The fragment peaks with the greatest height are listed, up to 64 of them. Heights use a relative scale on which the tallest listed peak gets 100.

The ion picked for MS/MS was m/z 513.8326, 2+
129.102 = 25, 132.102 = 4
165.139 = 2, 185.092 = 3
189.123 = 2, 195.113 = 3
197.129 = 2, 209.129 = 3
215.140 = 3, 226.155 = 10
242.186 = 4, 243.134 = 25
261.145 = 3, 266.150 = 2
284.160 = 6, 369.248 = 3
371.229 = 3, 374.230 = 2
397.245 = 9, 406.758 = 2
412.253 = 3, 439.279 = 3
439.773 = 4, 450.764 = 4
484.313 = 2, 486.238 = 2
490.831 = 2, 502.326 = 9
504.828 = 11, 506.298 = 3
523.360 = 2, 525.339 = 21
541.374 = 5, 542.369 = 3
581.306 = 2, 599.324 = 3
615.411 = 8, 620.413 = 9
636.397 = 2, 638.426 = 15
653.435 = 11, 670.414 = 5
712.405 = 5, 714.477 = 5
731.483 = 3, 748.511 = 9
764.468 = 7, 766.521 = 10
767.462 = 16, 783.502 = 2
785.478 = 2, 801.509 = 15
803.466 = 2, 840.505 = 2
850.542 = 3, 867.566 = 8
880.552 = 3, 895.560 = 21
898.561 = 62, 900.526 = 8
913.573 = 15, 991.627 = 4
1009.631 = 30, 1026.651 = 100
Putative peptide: KPSVLKLEL, confident, 99%
Calculated mass: 1025.6485 Da
Precursor mass error: +2.1 ppm
Share of listed intensity explained: 69%
Cleavages seen: 8 of 8
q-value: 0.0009
Protein match: Sorting nexin-14 (SNX14, Q9Y5W7)
Organism: Homo sapiens
Order taken from the database: none
Annotated peaks:
1026.65  p
898.56  y8
243.13  y2-18
895.56  b8
525.34  b5
801.51  y7
638.43  int. PSVLKL
504.83  p-18^2
653.44  b6
766.52  b7
226.16  b2
748.51  b7-18
502.33  y4
397.25  int. PSVL
867.57  a8
615.41  y5
284.16  int. PSV
714.48  y6
439.77  b8-17^2
132.10  y1
242.19  int. LK
880.55  y8-18
261.15  y2
209.13  b2-17
439.28  b8-18^2
185.09  int. PS
371.23  int. KLE
412.25  b4
484.31  y4-18
783.50  y7-18
266.15  int. PSV-18
374.23  y3
Likely also present: KPMEKLLGL (2+, m/z 514.81): y2 189.12, b4 486.24, y7 803.47, b7 840.51, y8 900.53

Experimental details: Organism(s): Homo sapiens. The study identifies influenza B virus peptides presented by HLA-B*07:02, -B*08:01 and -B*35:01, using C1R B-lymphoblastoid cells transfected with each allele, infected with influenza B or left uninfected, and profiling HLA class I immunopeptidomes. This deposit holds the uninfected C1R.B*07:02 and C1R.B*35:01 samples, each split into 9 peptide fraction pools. Experimental condition: strain: C1R.B*07:02; material: B-lymphoblastoid cells; genotype: transfected with HLA-B*07:02; treatment: uninfected; extract: HLA class I peptides immunopurified with W6/32 antibody; fraction: pool 4. These peptides were analyzed without prior protease digestion. Instrument = Q Exactive.